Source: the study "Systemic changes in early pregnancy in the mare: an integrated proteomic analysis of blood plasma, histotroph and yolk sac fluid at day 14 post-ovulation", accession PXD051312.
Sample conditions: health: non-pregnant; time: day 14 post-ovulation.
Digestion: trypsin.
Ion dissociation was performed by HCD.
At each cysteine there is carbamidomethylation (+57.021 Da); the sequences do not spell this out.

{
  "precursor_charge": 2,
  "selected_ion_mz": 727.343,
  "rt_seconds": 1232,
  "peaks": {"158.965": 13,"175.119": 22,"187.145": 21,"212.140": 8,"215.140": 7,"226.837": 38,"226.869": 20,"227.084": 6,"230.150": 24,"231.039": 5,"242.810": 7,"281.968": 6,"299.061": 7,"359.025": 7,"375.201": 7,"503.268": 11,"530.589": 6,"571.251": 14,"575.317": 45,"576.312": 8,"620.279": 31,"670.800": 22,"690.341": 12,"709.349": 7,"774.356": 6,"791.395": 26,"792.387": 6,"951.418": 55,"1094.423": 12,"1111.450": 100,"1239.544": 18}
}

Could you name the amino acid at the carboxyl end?
R, that is, arginine.

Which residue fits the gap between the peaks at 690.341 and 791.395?
Observed difference: 101.054. Matching residue: threonine (T). Residue mass: 101.048.

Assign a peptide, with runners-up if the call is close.
ITKCCTDSLAER - secure

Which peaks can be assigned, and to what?
y9 at 1111.450 | y8 at 951.418 | y5 at 575.317 | y10++ at 620.279 | y7 at 791.395 | internal TK at 230.150 | y1 at 175.119 | y11++ at 670.800 | a2 at 187.145 | y10 at 1239.544 | y9-NH3 at 1094.423 | y6 at 690.341 | b4 at 503.268 | internal TK-H2O at 212.140 | b2 at 215.140 | y3 at 375.201 | y7-NH3 at 774.356

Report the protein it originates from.
Albumin (ALB, P35747), residues 496 to 507.